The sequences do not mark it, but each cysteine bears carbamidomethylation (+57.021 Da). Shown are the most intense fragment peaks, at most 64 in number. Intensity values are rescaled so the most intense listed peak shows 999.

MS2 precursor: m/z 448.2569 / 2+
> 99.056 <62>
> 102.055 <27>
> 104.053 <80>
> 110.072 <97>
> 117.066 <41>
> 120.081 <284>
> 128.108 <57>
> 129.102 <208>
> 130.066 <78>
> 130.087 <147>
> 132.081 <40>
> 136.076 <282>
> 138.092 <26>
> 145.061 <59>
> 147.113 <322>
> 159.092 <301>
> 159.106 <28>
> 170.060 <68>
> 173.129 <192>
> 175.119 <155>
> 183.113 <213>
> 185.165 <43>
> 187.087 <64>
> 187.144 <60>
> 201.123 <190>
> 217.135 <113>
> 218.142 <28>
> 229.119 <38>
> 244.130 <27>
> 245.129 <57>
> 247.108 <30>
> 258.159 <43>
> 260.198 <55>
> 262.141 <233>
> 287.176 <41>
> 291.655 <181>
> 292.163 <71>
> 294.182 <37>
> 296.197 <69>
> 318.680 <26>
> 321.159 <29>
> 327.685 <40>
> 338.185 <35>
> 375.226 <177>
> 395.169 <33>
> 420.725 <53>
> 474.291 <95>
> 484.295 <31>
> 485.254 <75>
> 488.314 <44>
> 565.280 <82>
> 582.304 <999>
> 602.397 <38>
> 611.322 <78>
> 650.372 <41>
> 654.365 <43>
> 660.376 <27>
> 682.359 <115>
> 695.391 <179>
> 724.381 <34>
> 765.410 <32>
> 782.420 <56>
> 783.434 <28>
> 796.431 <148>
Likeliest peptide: VTIPFYR, probability 0.99
Mods: none
Elemental formula: C44H66N10O10
Monoisotopic mass: 894.4963 Da
Matched intensity: 49%
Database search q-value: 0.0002
Observed mass: 894.499 Da
Stretches of unproven order: none
Labelled peaks: y(1) (175.119); y(2) (338.185); y(3) (485.254); y(4) (582.304); y(4)++ (291.655); y(5) (695.391); y(6) (796.431); b(2) (201.123); y(2)-NH3 (321.159); y(4)-NH3 (565.280); b(2)-H2O (183.113); b(3)-H2O (296.197); a(2) (173.129); internal PF-CO (217.135); internal PF (245.129); imm(F) (120.081); imm(Y) (136.076)

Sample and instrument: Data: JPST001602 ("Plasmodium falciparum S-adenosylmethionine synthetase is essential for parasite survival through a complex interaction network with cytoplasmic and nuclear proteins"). Recorded for this sample: organism: Plasmodium falciparum; strain: NF54; extract: streptavidin pull-down of biotinylated proteins; method: nanoLC-MS/MS Orbitrap Exploris 480 DDA positive mode. Digestion was done with trypsin. The spectra were recorded with HCD fragmentation.